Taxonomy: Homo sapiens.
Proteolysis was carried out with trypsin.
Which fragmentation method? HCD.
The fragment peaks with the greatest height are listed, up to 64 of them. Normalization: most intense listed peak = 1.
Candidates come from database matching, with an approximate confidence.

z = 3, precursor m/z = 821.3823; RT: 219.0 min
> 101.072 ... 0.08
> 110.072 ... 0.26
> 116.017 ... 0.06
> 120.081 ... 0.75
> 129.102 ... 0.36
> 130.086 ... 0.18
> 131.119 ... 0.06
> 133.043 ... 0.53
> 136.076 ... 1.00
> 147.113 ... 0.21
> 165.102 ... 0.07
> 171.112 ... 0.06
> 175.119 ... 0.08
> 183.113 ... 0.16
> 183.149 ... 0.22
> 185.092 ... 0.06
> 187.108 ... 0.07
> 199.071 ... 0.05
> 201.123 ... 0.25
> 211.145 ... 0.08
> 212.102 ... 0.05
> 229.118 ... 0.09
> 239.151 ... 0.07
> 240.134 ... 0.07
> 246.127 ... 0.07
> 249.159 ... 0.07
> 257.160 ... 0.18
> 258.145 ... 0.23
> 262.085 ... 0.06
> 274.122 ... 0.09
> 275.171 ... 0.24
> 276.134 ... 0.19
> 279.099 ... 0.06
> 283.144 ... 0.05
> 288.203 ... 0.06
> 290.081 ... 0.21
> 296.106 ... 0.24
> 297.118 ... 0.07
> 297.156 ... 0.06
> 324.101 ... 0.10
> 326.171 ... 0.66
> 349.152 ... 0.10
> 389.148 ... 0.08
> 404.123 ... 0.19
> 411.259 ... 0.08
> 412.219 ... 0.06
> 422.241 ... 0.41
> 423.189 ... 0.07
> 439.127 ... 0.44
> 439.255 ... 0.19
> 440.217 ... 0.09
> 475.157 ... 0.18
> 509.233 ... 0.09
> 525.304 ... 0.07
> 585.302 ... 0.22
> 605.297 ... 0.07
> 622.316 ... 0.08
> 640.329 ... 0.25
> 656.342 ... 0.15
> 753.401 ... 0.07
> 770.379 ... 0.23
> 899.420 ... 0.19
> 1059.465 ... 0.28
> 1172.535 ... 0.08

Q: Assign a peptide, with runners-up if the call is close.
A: LSNPLDIC[+57.0215]YDVLC[+57.0215]ENAYFQK
Estimated confidence: 0.99

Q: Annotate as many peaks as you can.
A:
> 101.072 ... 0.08 [imm. Q]
> 110.072 ... 0.26 [unassigned]
> 116.017 ... 0.06 [unassigned]
> 120.081 ... 0.75 [imm. F]
> 129.102 ... 0.36 [y(1)-H2O]
> 130.086 ... 0.18 [y(1)-NH3]
> 131.119 ... 0.06 [unassigned]
> 133.043 ... 0.53 [imm. C(cam)]
> 136.076 ... 1.00 [imm. Y]
> 147.113 ... 0.21 [y(1)]
> 165.102 ... 0.07 [unassigned]
> 171.112 ... 0.06 [unassigned]
> 175.119 ... 0.08 [unassigned]
> 183.113 ... 0.16 [b(2)-H2O]
> 183.149 ... 0.22 [int PL-CO]
> 185.092 ... 0.06 [unassigned]
> 187.108 ... 0.07 [unassigned]
> 199.071 ... 0.05 [unassigned]
> 201.123 ... 0.25 [b(2)]
> 211.145 ... 0.08 [int PL]
> 212.102 ... 0.05 [int NP]
> 229.118 ... 0.09 [int LD]
> 239.151 ... 0.07 [unassigned]
> 240.134 ... 0.07 [unassigned]
> 246.127 ... 0.07 [int IC[+57.0215]-CO]
> 249.159 ... 0.07 [unassigned]
> 257.160 ... 0.18 [y(2)-H2O]
> 258.145 ... 0.23 [y(2)-NH3]
> 262.085 ... 0.06 [int C[+57.0215]E-CO]
> 274.122 ... 0.09 [int IC[+57.0215]]
> 275.171 ... 0.24 [y(2)]
> 276.134 ... 0.19 [int FQ]
> 279.099 ... 0.06 [int YD]
> 283.144 ... 0.05 [unassigned]
> 288.203 ... 0.06 [unassigned]
> 290.081 ... 0.21 [int C[+57.0215]E]
> 296.106 ... 0.24 [int C[+57.0215]Y-CO]
> 297.118 ... 0.07 [unassigned]
> 297.156 ... 0.06 [b(3)-H2O]
> 324.101 ... 0.10 [int C[+57.0215]Y]
> 326.171 ... 0.66 [int PLD]
> 349.152 ... 0.10 [int NAY]
> 389.148 ... 0.08 [int DIC[+57.0215]]
> 404.123 ... 0.19 [int C[+57.0215]EN]
> 411.259 ... 0.08 [unassigned]
> 412.219 ... 0.06 [b(4)]
> 422.241 ... 0.41 [y(3)]
> 423.189 ... 0.07 [unassigned]
> 439.127 ... 0.44 [int C[+57.0215]YD]
> 439.255 ... 0.19 [int PLDI]
> 440.217 ... 0.09 [int NPLD]
> 475.157 ... 0.18 [int C[+57.0215]ENA]
> 509.233 ... 0.09 [unassigned]
> 525.304 ... 0.07 [b(5)]
> 585.302 ... 0.22 [y(4)]
> 605.297 ... 0.07 [unassigned]
> 622.316 ... 0.08 [b(6)-H2O]
> 640.329 ... 0.25 [b(6)]
> 656.342 ... 0.15 [y(5)]
> 753.401 ... 0.07 [b(7)]
> 770.379 ... 0.23 [y(6)]
> 899.420 ... 0.19 [y(7)]
> 1059.465 ... 0.28 [y(8)]
> 1172.535 ... 0.08 [y(9)]

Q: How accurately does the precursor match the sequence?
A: Calculated m/z 821.3837 implies an error of -1.8 ppm.

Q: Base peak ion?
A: m/z 136.076 is labelled imm. Y, which refers to the immonium ion of tyrosine.

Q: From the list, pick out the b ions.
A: b2, b4, b5, b6 and b7.

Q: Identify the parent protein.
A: WD repeat-containing protein 11 (WDR11, Q9BZH6), residues 959 to 978.